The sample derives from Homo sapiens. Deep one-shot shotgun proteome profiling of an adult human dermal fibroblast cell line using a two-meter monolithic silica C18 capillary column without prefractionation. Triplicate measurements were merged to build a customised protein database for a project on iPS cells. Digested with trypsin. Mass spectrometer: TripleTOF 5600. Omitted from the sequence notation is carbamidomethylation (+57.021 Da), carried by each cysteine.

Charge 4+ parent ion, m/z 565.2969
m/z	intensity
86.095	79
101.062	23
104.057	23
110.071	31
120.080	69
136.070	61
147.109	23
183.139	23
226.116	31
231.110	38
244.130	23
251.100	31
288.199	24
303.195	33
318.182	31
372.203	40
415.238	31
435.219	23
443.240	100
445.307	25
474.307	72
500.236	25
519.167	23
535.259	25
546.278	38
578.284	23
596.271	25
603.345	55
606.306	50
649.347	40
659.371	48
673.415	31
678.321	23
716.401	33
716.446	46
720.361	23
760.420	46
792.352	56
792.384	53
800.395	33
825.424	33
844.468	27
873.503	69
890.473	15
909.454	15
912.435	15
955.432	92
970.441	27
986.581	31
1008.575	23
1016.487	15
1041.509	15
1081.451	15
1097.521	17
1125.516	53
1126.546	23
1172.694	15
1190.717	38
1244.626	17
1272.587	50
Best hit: RSQAYADYIGFILTLNEGVK
Chance of being right: 99%
Other contenders: none
Mods: none | Precursor mass error: -7.0 ppm | Backbone bonds with an ion: 11 of 19 | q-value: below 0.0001 | Taxon: Homo sapiens | Precursor neutral mass: 2257.158 Da | Stretches of unproven order: R1-Q3, A6-D7, I9-G10, N16-K20
Fragment assignments:
mz,ion
546.278,y5+
659.371,y6+
760.420,y7+
873.503,y8+
986.581,y9+
372.203,b3+
443.240,b4+
606.306,b5+
792.352,b7+
955.432,b8+
1125.516,b10+
1272.587,b11+
415.238,a4+
318.182,int IGF
86.095,imm. L/I
120.080,imm. F